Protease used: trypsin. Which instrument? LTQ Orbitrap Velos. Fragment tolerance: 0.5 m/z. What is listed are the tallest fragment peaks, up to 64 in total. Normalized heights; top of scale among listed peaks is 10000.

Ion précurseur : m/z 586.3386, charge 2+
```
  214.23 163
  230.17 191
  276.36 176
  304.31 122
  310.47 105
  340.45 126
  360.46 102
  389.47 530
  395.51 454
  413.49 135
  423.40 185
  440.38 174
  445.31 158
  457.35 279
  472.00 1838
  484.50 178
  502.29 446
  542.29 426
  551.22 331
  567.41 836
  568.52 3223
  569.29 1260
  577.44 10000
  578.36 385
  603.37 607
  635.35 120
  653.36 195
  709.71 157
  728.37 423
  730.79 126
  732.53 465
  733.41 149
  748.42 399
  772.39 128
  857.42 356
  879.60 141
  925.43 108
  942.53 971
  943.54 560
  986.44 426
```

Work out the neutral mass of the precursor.
In daltons, 1170.663, from (m/z − 1.00728) × 2.

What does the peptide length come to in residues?
10 residues in total.

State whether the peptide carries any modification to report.
Nope.

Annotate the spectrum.
389.47 is y(3) | 502.29 is y(4) | 603.37 is y(5) | 732.53 is y(6) | 942.53 is y(8) | 472.00 is y(8) 2+ | 551.22 is b(5)-H2O | 577.44 is precursor-H2O 2+ | 733.41 is y(6) 13C | 943.54 is y(8) 13C

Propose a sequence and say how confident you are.
  QTPIETILTR (prob. 0.99)

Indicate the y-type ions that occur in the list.
y3, y4, y5, y6 and y8.

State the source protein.
Uncharacterized PIN and TRAM-domain containing protein slr1972 (slr1972, P74117), residues 71 to 80.

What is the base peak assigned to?
The ion observed at m/z 577.44 is precursor-H2O 2+. It represents the whole peptide after loss of water.

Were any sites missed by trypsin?
There are none.